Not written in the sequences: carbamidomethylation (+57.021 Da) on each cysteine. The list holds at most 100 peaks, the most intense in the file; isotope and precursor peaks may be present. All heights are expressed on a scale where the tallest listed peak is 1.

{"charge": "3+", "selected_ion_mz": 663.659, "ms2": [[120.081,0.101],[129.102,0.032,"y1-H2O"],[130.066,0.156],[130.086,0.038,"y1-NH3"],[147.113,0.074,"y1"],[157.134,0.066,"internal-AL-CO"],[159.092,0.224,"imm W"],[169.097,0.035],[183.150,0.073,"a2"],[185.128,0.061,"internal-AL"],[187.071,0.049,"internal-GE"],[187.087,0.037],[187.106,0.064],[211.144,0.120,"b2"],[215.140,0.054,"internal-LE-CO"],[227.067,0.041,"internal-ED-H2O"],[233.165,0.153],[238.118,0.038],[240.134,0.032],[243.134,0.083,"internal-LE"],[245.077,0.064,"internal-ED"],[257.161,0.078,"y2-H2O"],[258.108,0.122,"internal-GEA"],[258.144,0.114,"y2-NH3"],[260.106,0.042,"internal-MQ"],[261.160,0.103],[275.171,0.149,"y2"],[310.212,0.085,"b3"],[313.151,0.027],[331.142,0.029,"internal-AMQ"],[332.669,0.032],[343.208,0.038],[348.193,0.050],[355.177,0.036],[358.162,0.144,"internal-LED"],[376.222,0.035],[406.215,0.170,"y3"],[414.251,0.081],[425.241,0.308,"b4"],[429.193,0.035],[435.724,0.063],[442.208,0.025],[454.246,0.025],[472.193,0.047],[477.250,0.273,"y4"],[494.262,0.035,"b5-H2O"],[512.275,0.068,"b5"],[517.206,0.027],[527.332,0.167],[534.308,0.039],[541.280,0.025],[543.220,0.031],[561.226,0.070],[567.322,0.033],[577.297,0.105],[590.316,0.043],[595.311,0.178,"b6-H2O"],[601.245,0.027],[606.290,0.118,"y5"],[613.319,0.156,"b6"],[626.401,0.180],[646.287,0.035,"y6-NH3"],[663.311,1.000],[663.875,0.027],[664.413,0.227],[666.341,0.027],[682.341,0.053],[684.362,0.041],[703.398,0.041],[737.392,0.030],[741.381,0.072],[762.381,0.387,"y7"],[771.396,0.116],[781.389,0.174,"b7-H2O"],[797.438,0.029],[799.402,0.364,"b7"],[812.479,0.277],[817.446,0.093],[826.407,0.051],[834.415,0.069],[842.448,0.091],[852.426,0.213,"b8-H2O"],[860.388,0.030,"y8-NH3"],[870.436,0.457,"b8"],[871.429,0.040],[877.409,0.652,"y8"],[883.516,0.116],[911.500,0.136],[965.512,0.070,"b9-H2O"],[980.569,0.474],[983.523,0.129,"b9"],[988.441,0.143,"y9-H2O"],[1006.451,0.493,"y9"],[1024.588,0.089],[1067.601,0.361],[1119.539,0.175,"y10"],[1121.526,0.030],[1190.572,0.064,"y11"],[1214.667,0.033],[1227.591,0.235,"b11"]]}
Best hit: PLVDSTWALEDVGEAMQK, near certain
PTMs: none | Chemical formula: C87H137N21O30S | Intensity explained: 55% | Measured neutral mass: 1987.955 Da

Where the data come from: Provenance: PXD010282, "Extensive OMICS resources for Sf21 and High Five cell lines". Organisms in this study: Spodoptera frugiperda and Trichoplusia ni. Sample details: strain: High Five; material: cells; extract: tryptic peptides, high pH reversed-phase prefractionated; method: MaxQuant Andromeda peak list, HCD FTMS. Protease for the digest: trypsin. Fragments with a clear isotope pattern were recalculated as singly charged ions.